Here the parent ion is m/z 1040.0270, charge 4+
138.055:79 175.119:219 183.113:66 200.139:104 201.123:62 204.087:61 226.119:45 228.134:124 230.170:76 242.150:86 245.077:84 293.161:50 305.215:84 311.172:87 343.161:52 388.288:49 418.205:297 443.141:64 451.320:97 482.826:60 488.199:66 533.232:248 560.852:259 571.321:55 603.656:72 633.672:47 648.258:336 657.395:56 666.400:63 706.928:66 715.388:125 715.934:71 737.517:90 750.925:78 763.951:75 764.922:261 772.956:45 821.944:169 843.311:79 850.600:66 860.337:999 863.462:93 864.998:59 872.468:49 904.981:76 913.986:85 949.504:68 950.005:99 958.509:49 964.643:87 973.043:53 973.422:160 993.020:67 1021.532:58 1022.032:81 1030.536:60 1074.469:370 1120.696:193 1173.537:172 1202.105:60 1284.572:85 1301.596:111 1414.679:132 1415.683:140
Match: [TMTpro]-K[TMTpro]INSS[Phospho]PNVNTTASGVEDLNIIQVTIPDDDNER - favoured or [TMTpro]-K[TMTpro]INS[Phospho]SPNVNTTASGVEDLNIIQVTIPDDDNER - outside chance
Localization is not certain.
Protein match: General transcription factor II-I (GTF2I, P78347); Protein's organism: Homo sapiens; Neutral mass: 4156.079 Da
Annotation, taking the likeliest candidate: 175.12: y1, 183.11: internal VT-H2O, 200.14: internal IN-CO, 201.12: internal VT, 228.13: internal IN, 242.15: internal IQ, 245.08: internal ED, 305.22: whole tag, 311.17: internal PNV, 343.16: internal DLN, 418.21: y3, 443.14: internal PDDD, 482.83: b3++, 533.23: y4, 560.85: b5-H3PO4++, 648.26: y5, 666.40: b7-H3PO4++, 715.39: b7++, 715.93: b8-H3PO4++, 737.52: b1, 764.92: b8++, 772.96: b9-H3PO4++, 821.94: b9++, 843.31: y7-NH3, 850.60: b2, 860.34: y7, 863.46: b10-H2O++, 872.47: b10++, 913.99: b11-H2O++, 949.50: b12-H2O++, 950.01: b12-NH3++, 958.51: b12++, 964.64: b3, 973.42: y8, 993.02: b13-H2O++, 1021.53: b14-H2O++, 1022.03: b14-NH3++, 1030.54: b14++, 1074.47: y9, 1120.70: b5-H3PO4, 1173.54: y10, 1202.11: b17++, 1284.57: y11-NH3, 1301.60: y11, 1414.68: y12, 1415.68: y12 isotope

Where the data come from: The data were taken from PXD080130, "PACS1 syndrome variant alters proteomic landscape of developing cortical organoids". The sample derives from Homo sapiens. Recorded for this sample: material: cortical organoids. Cleavage enzyme: trypsin. Instrument used: Orbitrap Fusion Lumos. Fragmentation used: HCD.